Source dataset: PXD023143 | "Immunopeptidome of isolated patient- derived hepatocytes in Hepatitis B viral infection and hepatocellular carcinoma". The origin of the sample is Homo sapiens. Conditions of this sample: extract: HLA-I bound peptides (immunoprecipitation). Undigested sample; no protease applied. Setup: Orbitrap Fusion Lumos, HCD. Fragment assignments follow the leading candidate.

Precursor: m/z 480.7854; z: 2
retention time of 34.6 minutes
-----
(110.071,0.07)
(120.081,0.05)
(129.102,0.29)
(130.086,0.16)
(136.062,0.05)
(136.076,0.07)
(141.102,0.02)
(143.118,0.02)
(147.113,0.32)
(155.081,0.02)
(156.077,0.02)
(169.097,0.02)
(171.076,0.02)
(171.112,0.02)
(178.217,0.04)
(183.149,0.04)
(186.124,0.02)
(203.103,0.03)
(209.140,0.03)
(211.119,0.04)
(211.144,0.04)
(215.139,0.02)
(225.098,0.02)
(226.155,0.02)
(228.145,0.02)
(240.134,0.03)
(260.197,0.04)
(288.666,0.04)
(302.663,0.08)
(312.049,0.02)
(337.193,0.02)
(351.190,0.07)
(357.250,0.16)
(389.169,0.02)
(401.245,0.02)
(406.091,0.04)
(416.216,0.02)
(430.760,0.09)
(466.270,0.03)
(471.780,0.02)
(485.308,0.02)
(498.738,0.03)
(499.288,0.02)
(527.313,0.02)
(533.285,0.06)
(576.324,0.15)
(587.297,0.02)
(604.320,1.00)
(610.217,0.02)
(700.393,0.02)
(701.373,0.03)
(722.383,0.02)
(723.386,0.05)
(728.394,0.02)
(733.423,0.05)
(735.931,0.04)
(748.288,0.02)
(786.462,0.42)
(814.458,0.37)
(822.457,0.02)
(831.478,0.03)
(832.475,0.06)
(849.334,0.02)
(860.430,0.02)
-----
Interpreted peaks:
immonium F: 120.08
y1-H2O: 129.10
y1-NH3: 130.09
int AP-CO: 141.10
y1: 147.11
int AP: 169.10
int PL-CO: 183.15
b2-NH3: 211.12
int PL: 211.14
b2: 228.15
y2: 260.20
b6^2+: 302.66
b7^2+: 351.19
y3: 357.25
precursor-H2O^2+: 471.78
y5: 485.31
b5: 533.29
a6: 576.32
b6-NH3: 587.30
b6: 604.32
b7: 701.37
y7: 733.42
a8: 786.46
b8: 814.46
ID: ARFTGAPLK
How sure: 99%
Elemental formula: C44H73N13O11
Monoisotopic mass: 959.5553 Da
Error: +1.0 ppm
Explained intensity: 75%
Protein: Metaxin-1 (MTX1, Q13505)
Observed mass: 959.556 Da
Order not fixed by the main ion series: A1-R2, F3-T4